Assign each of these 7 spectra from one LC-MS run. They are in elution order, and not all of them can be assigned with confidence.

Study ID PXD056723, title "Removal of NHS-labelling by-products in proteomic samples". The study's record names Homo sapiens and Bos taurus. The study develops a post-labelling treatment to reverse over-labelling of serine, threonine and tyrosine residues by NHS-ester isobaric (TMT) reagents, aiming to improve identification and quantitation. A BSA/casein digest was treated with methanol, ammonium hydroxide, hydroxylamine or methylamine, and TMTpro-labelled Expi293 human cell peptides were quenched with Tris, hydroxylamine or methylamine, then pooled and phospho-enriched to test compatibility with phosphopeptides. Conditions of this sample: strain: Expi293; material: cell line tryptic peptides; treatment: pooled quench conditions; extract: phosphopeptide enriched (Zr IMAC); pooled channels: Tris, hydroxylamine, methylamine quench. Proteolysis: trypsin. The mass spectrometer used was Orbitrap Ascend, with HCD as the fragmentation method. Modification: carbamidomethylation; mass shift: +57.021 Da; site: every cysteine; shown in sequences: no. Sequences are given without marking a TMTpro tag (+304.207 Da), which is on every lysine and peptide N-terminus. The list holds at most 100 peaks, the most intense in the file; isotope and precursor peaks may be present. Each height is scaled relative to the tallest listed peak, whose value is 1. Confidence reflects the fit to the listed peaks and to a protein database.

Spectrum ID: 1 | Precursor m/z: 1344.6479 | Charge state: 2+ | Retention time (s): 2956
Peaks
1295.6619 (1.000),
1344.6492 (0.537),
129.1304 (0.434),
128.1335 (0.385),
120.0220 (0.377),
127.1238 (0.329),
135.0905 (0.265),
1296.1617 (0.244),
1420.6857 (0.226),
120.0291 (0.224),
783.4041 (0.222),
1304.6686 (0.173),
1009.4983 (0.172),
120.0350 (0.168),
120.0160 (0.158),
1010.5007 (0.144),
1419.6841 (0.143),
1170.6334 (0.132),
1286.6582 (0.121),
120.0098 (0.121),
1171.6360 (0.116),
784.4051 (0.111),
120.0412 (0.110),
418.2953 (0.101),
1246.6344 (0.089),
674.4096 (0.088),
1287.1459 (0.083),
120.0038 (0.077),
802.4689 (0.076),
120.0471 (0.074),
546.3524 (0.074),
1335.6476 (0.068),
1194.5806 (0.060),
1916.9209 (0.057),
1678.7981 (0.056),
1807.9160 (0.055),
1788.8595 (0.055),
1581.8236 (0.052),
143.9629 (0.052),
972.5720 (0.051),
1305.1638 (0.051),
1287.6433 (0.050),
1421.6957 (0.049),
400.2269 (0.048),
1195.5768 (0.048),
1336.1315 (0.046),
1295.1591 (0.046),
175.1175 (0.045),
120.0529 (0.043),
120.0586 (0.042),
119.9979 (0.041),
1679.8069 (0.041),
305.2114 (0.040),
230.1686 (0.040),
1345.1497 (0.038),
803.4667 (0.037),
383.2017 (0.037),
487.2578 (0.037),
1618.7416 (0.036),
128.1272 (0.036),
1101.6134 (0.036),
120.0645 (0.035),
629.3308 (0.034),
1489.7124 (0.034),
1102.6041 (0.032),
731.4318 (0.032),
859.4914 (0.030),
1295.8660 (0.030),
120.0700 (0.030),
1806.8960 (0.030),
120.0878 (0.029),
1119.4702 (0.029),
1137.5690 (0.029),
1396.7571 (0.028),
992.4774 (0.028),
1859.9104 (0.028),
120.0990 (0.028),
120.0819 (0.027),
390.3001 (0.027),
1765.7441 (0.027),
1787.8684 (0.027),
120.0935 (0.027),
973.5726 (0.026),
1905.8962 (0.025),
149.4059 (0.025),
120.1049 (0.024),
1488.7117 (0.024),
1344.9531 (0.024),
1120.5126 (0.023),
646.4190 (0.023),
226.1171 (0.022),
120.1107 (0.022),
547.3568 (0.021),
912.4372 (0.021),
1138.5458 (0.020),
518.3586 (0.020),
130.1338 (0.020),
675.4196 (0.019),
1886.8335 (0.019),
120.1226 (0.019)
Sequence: LQQGAGLES[Phospho]PQGQPEPGAASPQR selected as M+1
Chance of being right: 0.95
Cleavages seen: 17 of 22
Protein's organism: Homo sapiens
Identified fragments: 175.1175 is y1, 400.2269 is y3, 487.2578 is y4, 629.3308 is y6, 783.4041 is y8, 912.4372 is y9, 1009.4983 is y10, 1194.5806 is y12, 1419.6841 is y14, 418.2953 is b1, 546.3524 is b2, 674.4096 is b3, 731.4318 is b4, 802.4689 is b5, 859.4914 is b6, 972.5720 is b7, 1101.6134 is b8, 1678.7981 is b13, 383.2017 is y3-NH3, 992.4774 is y10-NH3, 1488.7117 is y15-H3PO4, 1170.6334 is b9-H3PO4, 390.3001 is a1, 518.3586 is a2, 646.4190 is a3, 1295.1591 is parent-H3PO4^2, 226.1171 is internal-PGA, 305.2114 is cleaved tag, 127.1238 is tag reporter, 128.1272 is tag reporter, 128.1335 is tag reporter, 129.1304 is tag reporter, 130.1338 is tag reporter, 547.3568 is b2 iso1, 784.4051 is y8 iso1, 803.4667 is b5 iso1, 973.5726 is b7 iso1, 1010.5007 is y10 iso1, 1171.6360 is b9-H3PO4 iso1, 1195.5768 is y12 iso1, 1295.6619 is parent-H3PO4^2 iso1, 1296.1617 is parent-H3PO4^2 iso2, 1420.6857 is y14 iso1, 1421.6957 is y14 iso2, 1489.7124 is y15-H3PO4 iso1, 1679.8069 is b13 iso1

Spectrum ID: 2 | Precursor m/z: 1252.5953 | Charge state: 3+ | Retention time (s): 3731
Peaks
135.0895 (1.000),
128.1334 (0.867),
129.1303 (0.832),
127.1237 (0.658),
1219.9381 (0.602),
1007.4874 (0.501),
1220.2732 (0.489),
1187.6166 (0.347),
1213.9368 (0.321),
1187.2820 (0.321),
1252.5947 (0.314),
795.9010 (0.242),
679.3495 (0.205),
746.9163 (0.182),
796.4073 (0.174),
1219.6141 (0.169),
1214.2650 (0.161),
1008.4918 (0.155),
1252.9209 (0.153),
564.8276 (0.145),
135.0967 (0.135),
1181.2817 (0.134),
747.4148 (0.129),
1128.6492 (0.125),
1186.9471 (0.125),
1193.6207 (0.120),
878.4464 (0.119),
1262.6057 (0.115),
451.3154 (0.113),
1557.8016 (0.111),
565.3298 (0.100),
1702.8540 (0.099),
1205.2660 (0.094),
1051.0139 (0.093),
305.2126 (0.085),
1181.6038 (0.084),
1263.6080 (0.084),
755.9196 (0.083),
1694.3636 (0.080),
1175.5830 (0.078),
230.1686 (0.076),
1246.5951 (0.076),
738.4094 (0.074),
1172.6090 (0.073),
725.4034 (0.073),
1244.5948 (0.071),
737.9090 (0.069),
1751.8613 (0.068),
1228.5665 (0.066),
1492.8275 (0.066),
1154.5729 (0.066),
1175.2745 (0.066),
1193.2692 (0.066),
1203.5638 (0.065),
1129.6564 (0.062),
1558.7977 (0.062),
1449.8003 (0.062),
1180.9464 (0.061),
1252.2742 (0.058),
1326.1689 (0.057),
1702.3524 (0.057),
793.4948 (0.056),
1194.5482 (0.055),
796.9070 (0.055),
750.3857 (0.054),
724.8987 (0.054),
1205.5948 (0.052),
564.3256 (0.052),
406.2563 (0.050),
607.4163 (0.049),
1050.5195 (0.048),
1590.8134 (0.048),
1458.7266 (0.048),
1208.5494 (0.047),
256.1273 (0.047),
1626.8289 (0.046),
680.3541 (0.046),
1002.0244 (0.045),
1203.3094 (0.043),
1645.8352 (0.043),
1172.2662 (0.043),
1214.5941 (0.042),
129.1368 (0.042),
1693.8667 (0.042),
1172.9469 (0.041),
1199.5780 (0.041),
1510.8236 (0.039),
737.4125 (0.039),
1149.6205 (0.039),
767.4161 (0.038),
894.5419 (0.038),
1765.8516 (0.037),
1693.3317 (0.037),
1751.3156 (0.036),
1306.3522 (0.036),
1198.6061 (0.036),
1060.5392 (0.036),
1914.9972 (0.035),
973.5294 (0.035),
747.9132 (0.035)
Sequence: TSADAQEPASPVVSPQQS[Phospho]PPTS[Phospho]PHTWRK selected as M+1
Chance of being right: 0.80
Lower-ranked matches: TSADAQEPASPVVSPQQS[Phospho]PPT[Phospho]SPHTWRK selected as M+1 (prob. 0.05); TSADAQEPASPVVS[Phospho]PQQSPPTS[Phospho]PHTWRK selected as M+1 (prob. 0.05)
Protein's organism: Homo sapiens
Identified fragments, assuming the first: 451.3154 is y1, 607.4163 is y2, 793.4948 is y3, 894.5419 is y4, 1128.6492 is y6, 564.8276 is y6^2, 795.9010 is y10^2, 406.2563 is b1, 564.3256 is b3, 679.3495 is b4, 750.3857 is b5, 878.4464 is b6, 1007.4874 is b7, 1175.5830 is b9, 1262.6057 is b10, 1458.7266 is b12, 1557.8016 is b13, 1492.8275 is y10-H3PO4, 746.9163 is y10-H3PO4^2, 1050.5195 is y15-H3PO4^2, 1244.5948 is b10-H2O, 1626.8289 is b14-H2O, 1219.6141 is parent-H3PO4^3, 1246.5951 is parent-NH3^3, 256.1273 is internal-PAS, 305.2126 is cleaved tag, 127.1237 is tag reporter, 128.1334 is tag reporter, 129.1303 is tag reporter, 129.1368 is tag reporter, 565.3298 is y6^2 iso1, 680.3541 is b4 iso1, 747.4148 is y10-H3PO4^2 iso1, 747.9132 is y10-H3PO4^2 iso2, 796.4073 is y10^2 iso1, 796.9070 is y10^2 iso2, 1008.4918 is b7 iso1, 1051.0139 is y15-H3PO4^2 iso1, 1129.6564 is y6 iso1, 1219.9381 is parent-H3PO4^3 iso1, 1220.2732 is parent-H3PO4^3 iso2, 1263.6080 is b10 iso1, 1558.7977 is b13 iso1

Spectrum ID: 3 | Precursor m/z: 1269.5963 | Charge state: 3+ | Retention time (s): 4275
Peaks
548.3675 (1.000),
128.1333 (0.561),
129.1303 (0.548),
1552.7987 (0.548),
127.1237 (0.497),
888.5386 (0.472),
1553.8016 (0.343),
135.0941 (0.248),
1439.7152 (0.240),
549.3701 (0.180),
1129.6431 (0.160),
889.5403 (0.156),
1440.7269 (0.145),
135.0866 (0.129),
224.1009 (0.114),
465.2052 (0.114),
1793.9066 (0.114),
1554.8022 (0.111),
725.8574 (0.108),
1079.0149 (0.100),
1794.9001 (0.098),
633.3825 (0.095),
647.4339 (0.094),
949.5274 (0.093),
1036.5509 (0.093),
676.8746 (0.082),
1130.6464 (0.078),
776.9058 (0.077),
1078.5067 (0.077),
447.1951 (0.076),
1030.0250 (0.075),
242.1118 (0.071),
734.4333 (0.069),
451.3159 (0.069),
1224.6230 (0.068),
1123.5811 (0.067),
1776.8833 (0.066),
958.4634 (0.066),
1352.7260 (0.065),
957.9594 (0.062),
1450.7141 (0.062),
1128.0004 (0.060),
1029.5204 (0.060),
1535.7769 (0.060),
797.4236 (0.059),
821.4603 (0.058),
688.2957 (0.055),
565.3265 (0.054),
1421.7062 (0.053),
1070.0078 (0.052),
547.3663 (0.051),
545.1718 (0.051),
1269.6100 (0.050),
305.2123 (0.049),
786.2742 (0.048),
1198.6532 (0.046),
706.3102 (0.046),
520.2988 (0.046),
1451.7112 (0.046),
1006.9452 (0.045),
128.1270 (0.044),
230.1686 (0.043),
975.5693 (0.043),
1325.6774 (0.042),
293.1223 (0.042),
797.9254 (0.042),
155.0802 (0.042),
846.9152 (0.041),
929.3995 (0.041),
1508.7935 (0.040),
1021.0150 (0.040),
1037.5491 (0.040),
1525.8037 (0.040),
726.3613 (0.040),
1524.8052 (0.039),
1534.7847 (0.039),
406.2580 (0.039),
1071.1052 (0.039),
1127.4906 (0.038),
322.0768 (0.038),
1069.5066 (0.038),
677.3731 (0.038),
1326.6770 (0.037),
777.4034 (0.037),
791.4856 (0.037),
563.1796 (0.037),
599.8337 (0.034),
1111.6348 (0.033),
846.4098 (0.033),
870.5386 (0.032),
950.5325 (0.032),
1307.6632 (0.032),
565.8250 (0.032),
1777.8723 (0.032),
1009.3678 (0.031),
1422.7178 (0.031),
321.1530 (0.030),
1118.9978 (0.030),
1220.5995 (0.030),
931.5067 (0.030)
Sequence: TNLTSQSSTTNLPGSPGS[Phospho]PGSPGS[Phospho]PGSPGSVPK selected as M+1
Chance of being right: 0.90
Lower-ranked matches: TNLTSQSSTTNLPGSPGSPGS[Phospho]PGS[Phospho]PGSPGSVPK selected as M+1 (prob. 0.10)
Cleavages seen: 22 of 32
Protein's organism: Homo sapiens
Identified fragments, assuming the first: 451.3159 is y1, 548.3675 is y2, 647.4339 is y3, 791.4856 is y5, 888.5386 is y6, 975.5693 is y7, 1129.6431 is y9, 565.3265 is y9^2, 1450.7141 is y12, 725.8574 is y12^2, 846.4098 is y15^2, 1006.9452 is y18^2, 1127.4906 is y21^2, 406.2580 is b1, 520.2988 is b2, 633.3825 is b3, 734.4333 is b4, 821.4603 is b5, 949.5274 is b6, 1036.5509 is b7, 1123.5811 is b8, 1224.6230 is b9, 1325.6774 is b10, 1439.7152 is b11, 1552.7987 is b12, 1793.9066 is b15, 1111.6348 is y9-H2O, 1198.6532 is y10-H3PO4, 599.8337 is y10-H3PO4^2, 1352.7260 is y12-H3PO4, 676.8746 is y12-H3PO4^2, 797.4236 is y15-H3PO4^2, 957.9594 is y18-H3PO4^2, 1078.5067 is y21-H3PO4^2, 931.5067 is b6-H2O, 1307.6632 is b10-H2O, 1421.7062 is b11-H2O, 1534.7847 is b12-H2O, 1535.7769 is b12-NH3, 1776.8833 is b15-NH3, 1524.8052 is a12, 155.0802 is internal-PG, 224.1009 is internal-PGS-H2O, 242.1118 is internal-PGS, 322.0768 is internal-PGS[Phospho], 563.1796 is internal-PGSPGS[Phospho], 305.2123 is cleaved tag, 127.1237 is tag reporter, 128.1270 is tag reporter, 128.1333 is tag reporter, 129.1303 is tag reporter, 549.3701 is y2 iso1, 565.8250 is y9^2 iso1, 677.3731 is y12-H3PO4^2 iso1, 726.3613 is y12^2 iso1, 797.9254 is y15-H3PO4^2 iso1, 846.9152 is y15^2 iso1, 889.5403 is y6 iso1, 950.5325 is b6 iso1, 958.4634 is y18-H3PO4^2 iso1, 1037.5491 is b7 iso1, 1079.0149 is y21-H3PO4^2 iso1, 1128.0004 is y21^2 iso1, 1130.6464 is y9 iso1, 1326.6770 is b10 iso1, 1422.7178 is b11-H2O iso1, 1440.7269 is b11 iso1, 1451.7112 is y12 iso1, 1525.8037 is a12 iso1, 1553.8016 is b12 iso1, 1554.8022 is b12 iso2, 1777.8723 is b15-NH3 iso1, 1794.9001 is b15 iso1

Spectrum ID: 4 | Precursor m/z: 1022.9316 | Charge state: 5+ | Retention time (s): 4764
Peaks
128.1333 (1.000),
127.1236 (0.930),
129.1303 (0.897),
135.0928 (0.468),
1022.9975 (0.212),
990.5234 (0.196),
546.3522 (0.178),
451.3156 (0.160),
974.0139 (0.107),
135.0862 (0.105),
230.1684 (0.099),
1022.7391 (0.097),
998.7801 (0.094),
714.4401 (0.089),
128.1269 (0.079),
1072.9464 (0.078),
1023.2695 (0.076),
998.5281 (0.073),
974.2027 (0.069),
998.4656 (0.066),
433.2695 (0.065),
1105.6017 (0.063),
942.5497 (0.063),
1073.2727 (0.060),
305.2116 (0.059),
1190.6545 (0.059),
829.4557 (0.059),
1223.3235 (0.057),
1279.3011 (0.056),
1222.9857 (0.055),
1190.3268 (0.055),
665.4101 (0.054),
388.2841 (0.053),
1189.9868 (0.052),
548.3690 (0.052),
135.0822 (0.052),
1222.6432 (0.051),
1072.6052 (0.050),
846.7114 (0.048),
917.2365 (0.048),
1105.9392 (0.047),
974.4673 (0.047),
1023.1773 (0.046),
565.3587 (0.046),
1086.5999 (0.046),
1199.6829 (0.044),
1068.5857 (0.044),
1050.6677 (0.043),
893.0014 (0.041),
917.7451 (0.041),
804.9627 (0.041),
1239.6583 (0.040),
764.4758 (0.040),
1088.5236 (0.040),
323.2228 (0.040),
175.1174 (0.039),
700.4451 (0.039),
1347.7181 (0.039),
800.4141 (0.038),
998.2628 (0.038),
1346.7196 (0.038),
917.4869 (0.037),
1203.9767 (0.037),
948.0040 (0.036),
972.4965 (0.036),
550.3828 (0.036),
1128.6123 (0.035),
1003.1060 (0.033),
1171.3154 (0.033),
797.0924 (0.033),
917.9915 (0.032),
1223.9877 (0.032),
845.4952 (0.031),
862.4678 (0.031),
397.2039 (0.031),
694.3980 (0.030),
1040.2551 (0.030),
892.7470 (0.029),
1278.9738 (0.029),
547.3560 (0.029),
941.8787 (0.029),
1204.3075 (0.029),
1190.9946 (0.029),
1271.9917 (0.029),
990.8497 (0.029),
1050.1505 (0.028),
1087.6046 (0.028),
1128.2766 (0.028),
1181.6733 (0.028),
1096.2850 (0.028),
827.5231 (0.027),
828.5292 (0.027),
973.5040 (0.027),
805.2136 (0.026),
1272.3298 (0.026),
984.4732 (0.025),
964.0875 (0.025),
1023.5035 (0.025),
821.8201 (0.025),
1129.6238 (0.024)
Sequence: QLPALDGSLM[Oxidation]GPES[Phospho]PPAQEEEAPVS[Phospho]PHKKPAPQKR selected as M+1
Chance of being right: 0.95
Cleavages seen: 11 of 34
Protein's organism: Homo sapiens
Identified fragments: 175.1174 is y1, 700.4451 is y10^3, 974.2027 is y17^3, 433.2695 is b1, 546.3522 is b2, 714.4401 is b4, 827.5231 is b5, 942.5497 is b6, 1086.5999 is b8, 1199.6829 is b9, 1346.7196 is b10, 1068.5857 is b8-H2O, 1181.6733 is b9-H2O, 397.2039 is internal-PALD, 305.2116 is cleaved tag, 127.1236 is tag reporter, 128.1269 is tag reporter, 128.1333 is tag reporter, 129.1303 is tag reporter, 547.3560 is b2 iso1, 828.5292 is b5 iso1, 1087.6046 is b8 iso1, 1347.7181 is b10 iso1

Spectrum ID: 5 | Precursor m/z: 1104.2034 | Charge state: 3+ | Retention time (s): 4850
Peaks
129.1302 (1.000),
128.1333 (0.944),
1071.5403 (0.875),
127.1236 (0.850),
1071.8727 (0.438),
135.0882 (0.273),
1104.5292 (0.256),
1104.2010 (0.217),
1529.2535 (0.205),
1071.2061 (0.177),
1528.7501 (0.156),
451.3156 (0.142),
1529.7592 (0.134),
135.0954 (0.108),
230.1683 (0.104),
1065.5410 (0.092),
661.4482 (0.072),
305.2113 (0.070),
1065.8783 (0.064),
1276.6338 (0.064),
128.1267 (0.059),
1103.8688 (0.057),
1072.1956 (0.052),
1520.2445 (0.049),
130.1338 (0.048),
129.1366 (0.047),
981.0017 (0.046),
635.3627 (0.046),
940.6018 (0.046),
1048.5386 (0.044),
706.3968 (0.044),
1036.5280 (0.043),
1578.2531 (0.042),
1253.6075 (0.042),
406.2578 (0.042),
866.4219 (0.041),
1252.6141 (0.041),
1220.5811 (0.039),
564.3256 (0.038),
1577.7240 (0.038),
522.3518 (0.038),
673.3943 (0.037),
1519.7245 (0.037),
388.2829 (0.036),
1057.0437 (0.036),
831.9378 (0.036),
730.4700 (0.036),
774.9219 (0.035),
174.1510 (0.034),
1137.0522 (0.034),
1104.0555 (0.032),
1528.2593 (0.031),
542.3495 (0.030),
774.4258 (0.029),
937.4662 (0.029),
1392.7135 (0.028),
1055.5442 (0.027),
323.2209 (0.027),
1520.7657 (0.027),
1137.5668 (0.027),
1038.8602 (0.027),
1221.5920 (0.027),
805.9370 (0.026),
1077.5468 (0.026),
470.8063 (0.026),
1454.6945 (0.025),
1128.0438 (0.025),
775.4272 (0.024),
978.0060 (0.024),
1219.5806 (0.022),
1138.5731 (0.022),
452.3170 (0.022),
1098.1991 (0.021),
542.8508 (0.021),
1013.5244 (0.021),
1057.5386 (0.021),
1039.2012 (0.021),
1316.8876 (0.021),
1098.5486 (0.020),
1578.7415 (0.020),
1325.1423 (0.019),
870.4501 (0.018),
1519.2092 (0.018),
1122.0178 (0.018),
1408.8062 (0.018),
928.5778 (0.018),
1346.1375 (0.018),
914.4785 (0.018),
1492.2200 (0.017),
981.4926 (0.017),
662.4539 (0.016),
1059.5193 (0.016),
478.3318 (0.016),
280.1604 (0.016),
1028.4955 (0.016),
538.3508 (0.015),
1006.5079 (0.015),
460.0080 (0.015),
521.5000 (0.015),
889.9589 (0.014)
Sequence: TSAAACAVTDLS[Phospho]DDSDFDEKAK selected as M+1
Chance of being right: 0.85
Lower-ranked matches: TSAAACAVTDLSDDS[Phospho]DFDEKAK selected as M+1 (prob. 0.05); TSAAACAVT[Phospho]DLSDDSDFDEKAK selected as M+1 (prob. 0.05)
Cleavages seen: 14 of 21
Protein's organism: Homo sapiens
Identified fragments, assuming the first: 451.3156 is y1, 522.3518 is y2, 542.3495 is y4^2, 673.3943 is y6^2, 774.4258 is y8^2, 831.9378 is y9^2, 406.2578 is b1, 564.3256 is b3, 635.3627 is b4, 706.3968 is b5, 866.4219 is b6, 937.4662 is b7, 1036.5280 is b8, 1252.6141 is b10, 1253.6075 is y17-H3PO4^2, 1071.2061 is parent-H3PO4^3, 305.2113 is cleaved tag, 127.1236 is tag reporter, 128.1267 is tag reporter, 128.1333 is tag reporter, 129.1302 is tag reporter, 129.1366 is tag reporter, 130.1338 is tag reporter, 452.3170 is y1 iso1, 542.8508 is y4^2 iso1, 774.9219 is y8^2 iso1, 775.4272 is y8^2 iso2, 1071.5403 is parent-H3PO4^3 iso1, 1071.8727 is parent-H3PO4^3 iso2

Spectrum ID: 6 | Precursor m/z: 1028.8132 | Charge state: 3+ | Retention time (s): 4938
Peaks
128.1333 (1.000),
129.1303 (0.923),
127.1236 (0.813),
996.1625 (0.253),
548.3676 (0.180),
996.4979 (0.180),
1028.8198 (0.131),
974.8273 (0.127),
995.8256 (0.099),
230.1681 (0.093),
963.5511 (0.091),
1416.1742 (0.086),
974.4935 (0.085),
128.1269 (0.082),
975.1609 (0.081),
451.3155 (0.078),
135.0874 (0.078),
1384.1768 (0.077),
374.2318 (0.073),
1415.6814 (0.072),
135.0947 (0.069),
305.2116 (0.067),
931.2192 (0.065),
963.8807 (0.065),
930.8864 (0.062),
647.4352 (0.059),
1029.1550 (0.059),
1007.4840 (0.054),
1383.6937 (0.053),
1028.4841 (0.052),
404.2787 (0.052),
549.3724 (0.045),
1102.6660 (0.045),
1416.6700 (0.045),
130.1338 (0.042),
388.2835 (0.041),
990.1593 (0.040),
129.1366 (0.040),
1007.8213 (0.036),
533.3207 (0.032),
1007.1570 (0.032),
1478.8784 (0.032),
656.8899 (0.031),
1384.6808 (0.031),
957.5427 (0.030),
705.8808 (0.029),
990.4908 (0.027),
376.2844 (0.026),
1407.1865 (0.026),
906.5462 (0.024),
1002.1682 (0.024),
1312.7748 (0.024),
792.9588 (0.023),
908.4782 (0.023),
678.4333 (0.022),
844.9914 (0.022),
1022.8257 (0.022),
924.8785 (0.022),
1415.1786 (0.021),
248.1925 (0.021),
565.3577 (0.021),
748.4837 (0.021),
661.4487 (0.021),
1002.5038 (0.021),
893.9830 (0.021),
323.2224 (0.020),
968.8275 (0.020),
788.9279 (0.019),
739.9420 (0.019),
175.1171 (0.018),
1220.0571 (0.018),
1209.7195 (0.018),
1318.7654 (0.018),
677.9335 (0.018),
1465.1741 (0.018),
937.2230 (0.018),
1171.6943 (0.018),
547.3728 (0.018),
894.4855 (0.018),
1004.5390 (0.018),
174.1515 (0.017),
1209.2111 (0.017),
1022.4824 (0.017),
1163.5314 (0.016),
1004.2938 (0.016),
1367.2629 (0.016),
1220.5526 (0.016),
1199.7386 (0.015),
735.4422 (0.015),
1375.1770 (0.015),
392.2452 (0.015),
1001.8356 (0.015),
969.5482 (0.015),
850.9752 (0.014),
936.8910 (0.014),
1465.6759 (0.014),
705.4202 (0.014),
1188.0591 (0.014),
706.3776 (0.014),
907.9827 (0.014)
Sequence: VEM[Oxidation]YS[Phospho]GSDDDDDFNKLPK selected as M+1
Chance of being right: 0.55
Lower-ranked matches: VEM[Oxidation]YSGS[Phospho]DDDDDFNKLPK selected as M+1 (prob. 0.20); VEM[Oxidation]Y[Phospho]SGSDDDDDFNKLPK selected as M+1 (prob. 0.15)
Protein's organism: Homo sapiens
Identified fragments, assuming the first: 451.3155 is y1, 548.3676 is y2, 661.4487 is y3, 547.3728 is y4^2, 677.9335 is y6^2, 735.4422 is y7^2, 792.9588 is y8^2, 907.9827 is y10^2, 404.2787 is b1, 533.3207 is b2, 376.2844 is a1, 995.8256 is parent-H3PO4^3, 1007.1570 is parent-CH4SO^3, 1022.4824 is parent-H2O^3, 1028.4841 is parent^3, 305.2116 is cleaved tag, 127.1236 is tag reporter, 128.1269 is tag reporter, 128.1333 is tag reporter, 129.1303 is tag reporter, 129.1366 is tag reporter, 130.1338 is tag reporter, 549.3724 is y2 iso1, 678.4333 is y6^2 iso1, 908.4782 is y10^2 iso1, 996.1625 is parent-H3PO4^3 iso1, 996.4979 is parent-H3PO4^3 iso2, 1007.4840 is parent-CH4SO^3 iso1, 1007.8213 is parent-CH4SO^3 iso2, 1022.8257 is parent-H2O^3 iso1, 1028.8198 is parent^3 iso1, 1029.1550 is parent^3 iso2

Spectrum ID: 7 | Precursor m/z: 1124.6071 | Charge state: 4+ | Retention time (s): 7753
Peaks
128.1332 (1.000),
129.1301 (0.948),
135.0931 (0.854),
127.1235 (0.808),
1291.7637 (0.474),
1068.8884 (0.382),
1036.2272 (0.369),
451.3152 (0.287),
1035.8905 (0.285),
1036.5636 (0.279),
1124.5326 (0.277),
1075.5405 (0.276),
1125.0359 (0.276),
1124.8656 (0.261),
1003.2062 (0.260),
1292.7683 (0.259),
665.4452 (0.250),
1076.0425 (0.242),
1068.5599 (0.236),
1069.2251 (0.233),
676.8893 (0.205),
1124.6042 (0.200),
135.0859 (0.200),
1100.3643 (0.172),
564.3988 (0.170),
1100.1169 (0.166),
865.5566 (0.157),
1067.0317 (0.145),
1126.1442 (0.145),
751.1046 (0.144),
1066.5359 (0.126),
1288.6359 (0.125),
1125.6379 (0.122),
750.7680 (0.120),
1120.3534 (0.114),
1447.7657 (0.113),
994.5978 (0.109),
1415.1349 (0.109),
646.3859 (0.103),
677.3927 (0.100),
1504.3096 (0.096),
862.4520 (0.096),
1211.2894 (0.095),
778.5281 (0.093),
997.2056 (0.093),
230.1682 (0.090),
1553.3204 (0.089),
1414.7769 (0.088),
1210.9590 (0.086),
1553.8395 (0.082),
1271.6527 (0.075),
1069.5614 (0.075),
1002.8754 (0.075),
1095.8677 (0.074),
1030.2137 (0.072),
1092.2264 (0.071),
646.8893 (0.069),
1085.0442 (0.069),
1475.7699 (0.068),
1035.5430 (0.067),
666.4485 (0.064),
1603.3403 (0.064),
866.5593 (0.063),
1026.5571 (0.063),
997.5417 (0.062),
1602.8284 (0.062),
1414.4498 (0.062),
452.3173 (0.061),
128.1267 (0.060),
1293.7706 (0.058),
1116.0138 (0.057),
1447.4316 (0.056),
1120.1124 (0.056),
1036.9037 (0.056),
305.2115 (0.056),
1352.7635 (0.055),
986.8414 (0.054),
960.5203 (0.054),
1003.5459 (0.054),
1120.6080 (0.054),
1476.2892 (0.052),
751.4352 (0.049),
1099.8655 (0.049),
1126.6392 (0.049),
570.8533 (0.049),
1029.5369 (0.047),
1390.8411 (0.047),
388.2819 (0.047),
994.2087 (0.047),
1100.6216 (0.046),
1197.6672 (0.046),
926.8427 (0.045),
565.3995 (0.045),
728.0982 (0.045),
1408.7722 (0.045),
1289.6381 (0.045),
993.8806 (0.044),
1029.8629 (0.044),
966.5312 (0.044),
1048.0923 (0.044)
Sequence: TASPLPLRPDAPVEKS[Phospho]PEETATQVPSLESLTLK selected as M+1
Chance of being right: 0.65
Lower-ranked matches: TASPLPLRPDAPVEKSPEET[Phospho]ATQVPSLESLTLK selected as M+1 (prob. 0.10); TASPLPLRPDAPVEKSPEETAT[Phospho]QVPSLESLTLK selected as M+1 (prob. 0.05)
Protein's organism: Homo sapiens
Identified fragments, assuming the first: 451.3152 is y1, 564.3988 is y2, 665.4452 is y3, 778.5281 is y4, 865.5566 is y5, 994.5978 is y6, 1291.7637 is y9, 646.3859 is y9^2, 1390.8411 is y10, 570.8533 is b8^2, 1352.7635 is b10, 676.8893 is b10^2, 1035.5430 is b23^3, 1068.5599 is b24^3, 1099.8655 is parent-H3PO4^4, 1120.1124 is parent-NH3^4, 305.2115 is cleaved tag, 127.1235 is tag reporter, 128.1267 is tag reporter, 128.1332 is tag reporter, 129.1301 is tag reporter, 452.3173 is y1 iso1, 565.3995 is y2 iso1, 646.8893 is y9^2 iso1, 666.4485 is y3 iso1, 677.3927 is b10^2 iso1, 866.5593 is y5 iso1, 1068.8884 is b24^3 iso1, 1069.2251 is b24^3 iso2, 1069.5614 is b24^3 iso3, 1100.1169 is parent-H3PO4^4 iso1, 1100.3643 is parent-H3PO4^4 iso2, 1100.6216 is parent-H3PO4^4 iso3, 1120.3534 is parent-NH3^4 iso1, 1120.6080 is parent-NH3^4 iso2, 1292.7683 is y9 iso1, 1293.7706 is y9 iso2